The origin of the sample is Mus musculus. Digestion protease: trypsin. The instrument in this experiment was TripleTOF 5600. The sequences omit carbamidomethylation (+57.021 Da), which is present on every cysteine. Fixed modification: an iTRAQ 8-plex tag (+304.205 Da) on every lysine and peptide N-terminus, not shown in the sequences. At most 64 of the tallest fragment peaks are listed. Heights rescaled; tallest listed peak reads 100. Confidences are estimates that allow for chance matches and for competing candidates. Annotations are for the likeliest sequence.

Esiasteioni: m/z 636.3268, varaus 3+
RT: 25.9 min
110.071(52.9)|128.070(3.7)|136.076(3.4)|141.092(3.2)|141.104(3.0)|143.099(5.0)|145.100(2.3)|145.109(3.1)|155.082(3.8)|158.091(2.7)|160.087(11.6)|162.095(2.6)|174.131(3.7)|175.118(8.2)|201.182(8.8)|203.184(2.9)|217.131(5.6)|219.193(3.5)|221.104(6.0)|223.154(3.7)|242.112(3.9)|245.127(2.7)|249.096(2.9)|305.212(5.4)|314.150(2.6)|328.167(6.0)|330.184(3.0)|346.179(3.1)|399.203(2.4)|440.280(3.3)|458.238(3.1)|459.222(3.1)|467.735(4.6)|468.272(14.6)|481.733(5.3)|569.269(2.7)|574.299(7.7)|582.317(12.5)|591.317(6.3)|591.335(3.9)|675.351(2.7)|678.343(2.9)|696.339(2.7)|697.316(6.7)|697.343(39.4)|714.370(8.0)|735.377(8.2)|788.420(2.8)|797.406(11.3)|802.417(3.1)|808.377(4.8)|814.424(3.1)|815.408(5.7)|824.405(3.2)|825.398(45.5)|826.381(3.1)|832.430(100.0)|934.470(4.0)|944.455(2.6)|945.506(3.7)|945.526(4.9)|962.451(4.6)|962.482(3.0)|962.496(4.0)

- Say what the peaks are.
    175.118 y1
  591.317 y5
  678.343 y6
  735.377 y7
  832.430 y8
  945.506 y9
  468.272 b1
  582.317 b2
  697.343 b3
  825.398 b4
  962.451 b5
  481.733 b5++
  158.091 y1-NH3
  574.299 y5-NH3
  814.424 y8-H2O
  815.408 y8-NH3
  808.377 b4-NH3
  944.455 b5-H2O
  440.280 a1
  797.406 a4
  934.470 a5
  155.082 int. PG
  217.131 int. PF-CO
  242.112 int. PGS
  245.127 int. PF
  110.071 imm. H
  136.076 imm. Y
  305.212 cleaved tag

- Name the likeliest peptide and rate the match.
  YNDQHIPGSPFTAR (99%)

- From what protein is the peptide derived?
  Filamin-A (Flna, Q8BTM8), residues 1938 to 1951.

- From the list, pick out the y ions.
  y1, y5, y6, y7, y8 and y9.

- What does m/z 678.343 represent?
  The peak at m/z 678.343 is assigned to y6, which represents the last 6 residues (SPFTAR), charge 1+.